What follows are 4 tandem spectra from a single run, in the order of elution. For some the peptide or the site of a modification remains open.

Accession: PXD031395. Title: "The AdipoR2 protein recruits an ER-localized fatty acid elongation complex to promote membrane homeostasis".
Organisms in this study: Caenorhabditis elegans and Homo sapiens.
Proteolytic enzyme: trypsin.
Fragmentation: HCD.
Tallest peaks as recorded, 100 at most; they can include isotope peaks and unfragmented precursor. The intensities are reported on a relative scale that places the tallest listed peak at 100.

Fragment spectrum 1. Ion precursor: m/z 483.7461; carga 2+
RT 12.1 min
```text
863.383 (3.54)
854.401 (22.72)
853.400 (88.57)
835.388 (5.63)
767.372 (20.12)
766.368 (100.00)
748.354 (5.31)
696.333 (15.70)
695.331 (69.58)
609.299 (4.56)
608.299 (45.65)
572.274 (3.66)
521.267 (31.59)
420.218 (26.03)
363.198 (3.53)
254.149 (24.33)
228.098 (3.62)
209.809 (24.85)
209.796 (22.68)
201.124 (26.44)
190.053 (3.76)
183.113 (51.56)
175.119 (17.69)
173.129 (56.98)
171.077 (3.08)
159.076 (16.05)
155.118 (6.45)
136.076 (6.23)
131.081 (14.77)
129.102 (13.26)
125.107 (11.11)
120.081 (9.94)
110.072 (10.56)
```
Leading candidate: LSASSTGSTR
Posterior probability: 99%
Next best: -
Peaks accounted for:
ion	m/z
internal SA-CO	131.081
internal SA	159.076
a2	173.129
y1	175.119
b2-H2O	183.113
b2	201.124
b3-H2O	254.149
y3	363.198
y4	420.218
y5	521.267
y6	608.299
y6 iso1	609.299
y7	695.331
y7 iso1	696.333
y8-H2O	748.354
y8	766.368
y8 iso1	767.372
y9-H2O	835.388
y9	853.400
y9 iso1	854.401

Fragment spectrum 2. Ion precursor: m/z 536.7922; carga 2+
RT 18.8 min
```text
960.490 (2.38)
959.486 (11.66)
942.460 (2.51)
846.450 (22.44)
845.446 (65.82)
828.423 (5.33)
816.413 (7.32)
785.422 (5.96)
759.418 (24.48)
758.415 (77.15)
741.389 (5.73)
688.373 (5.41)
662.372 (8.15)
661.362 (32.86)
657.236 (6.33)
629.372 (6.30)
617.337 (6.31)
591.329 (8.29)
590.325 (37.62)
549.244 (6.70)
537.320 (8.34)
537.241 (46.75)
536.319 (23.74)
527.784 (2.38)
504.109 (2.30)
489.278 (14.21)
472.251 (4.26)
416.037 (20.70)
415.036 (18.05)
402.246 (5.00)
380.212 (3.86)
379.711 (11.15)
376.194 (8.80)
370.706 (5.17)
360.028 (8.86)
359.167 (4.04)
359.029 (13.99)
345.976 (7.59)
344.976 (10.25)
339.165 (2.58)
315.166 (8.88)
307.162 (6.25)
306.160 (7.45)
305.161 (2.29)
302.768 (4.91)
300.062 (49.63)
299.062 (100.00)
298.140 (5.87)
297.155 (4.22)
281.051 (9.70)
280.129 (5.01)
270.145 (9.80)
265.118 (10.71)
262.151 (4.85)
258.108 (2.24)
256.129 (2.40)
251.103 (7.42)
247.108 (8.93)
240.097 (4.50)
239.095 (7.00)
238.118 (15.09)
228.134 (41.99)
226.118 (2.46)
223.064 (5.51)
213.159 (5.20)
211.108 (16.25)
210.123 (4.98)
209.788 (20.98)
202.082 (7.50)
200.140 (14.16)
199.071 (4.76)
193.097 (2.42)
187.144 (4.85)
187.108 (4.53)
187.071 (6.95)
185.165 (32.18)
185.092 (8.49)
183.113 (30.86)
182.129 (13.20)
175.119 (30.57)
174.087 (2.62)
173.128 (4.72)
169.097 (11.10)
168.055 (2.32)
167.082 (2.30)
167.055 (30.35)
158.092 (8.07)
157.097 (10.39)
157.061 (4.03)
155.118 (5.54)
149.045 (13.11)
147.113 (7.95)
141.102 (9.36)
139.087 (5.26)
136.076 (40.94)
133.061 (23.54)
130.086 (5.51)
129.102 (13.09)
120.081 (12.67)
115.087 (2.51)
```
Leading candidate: QVSENLVQR
Posterior probability: 99%
Next best: -
Peaks accounted for:
ion	m/z
y1-NH3	158.092
y1	175.119
a2	200.140
b2-H2O	210.123
b2-NH3	211.108
b2	228.134
b3-H2O	297.155
b3-NH3	298.140
b3	315.166
y6-H2O++	370.706
y6++	379.711
y6++ iso1	380.212
y3	402.246
precursor-H2O++	527.784
y5	629.372
y6-NH3	741.389
y6	758.415
y6 iso1	759.418
y7-NH3	828.423
y7	845.446
y7 iso1	846.450

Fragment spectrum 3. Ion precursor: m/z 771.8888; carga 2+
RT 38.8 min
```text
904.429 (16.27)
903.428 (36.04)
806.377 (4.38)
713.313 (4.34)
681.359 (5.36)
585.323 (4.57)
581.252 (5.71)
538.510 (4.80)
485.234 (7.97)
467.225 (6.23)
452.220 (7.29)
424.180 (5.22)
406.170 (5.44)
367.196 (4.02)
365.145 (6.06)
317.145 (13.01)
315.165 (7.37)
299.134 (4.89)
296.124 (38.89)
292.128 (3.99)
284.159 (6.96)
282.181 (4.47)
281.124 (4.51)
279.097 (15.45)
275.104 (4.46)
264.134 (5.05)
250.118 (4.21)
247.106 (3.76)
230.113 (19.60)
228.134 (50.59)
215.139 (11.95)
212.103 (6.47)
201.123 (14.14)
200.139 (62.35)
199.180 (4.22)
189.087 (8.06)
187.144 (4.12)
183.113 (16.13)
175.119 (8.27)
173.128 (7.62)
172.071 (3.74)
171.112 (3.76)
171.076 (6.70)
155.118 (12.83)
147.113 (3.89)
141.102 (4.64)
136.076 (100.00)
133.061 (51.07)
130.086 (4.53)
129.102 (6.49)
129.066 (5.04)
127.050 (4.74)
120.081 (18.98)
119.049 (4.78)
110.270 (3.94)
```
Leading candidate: not identified

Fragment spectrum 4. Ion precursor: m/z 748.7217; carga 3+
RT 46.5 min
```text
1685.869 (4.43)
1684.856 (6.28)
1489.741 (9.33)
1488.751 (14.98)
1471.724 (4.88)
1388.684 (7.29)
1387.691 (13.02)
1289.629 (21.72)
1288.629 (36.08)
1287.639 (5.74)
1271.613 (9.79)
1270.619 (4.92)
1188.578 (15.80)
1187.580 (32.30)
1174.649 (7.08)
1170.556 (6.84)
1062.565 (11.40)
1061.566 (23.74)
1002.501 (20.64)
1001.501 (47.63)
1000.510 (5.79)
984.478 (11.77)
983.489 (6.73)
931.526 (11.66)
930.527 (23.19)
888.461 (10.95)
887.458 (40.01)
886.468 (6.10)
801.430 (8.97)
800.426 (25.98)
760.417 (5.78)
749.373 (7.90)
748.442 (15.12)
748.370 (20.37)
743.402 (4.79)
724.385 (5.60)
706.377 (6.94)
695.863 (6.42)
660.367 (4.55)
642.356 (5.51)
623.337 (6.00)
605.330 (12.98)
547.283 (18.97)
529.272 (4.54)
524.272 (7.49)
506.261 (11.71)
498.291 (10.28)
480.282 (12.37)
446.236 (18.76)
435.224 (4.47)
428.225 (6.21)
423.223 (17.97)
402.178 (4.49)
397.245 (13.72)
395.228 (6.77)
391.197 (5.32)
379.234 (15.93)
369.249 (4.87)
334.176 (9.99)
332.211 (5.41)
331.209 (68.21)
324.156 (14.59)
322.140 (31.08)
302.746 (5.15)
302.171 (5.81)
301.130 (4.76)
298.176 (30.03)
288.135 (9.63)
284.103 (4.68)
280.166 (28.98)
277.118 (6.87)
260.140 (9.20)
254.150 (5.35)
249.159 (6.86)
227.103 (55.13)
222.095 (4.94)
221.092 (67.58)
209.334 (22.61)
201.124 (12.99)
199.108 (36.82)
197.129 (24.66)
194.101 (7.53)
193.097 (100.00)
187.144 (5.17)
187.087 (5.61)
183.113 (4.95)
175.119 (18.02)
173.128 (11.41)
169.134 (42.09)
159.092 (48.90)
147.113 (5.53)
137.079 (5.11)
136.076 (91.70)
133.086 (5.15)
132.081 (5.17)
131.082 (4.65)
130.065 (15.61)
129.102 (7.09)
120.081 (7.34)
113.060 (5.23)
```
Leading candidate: no confident match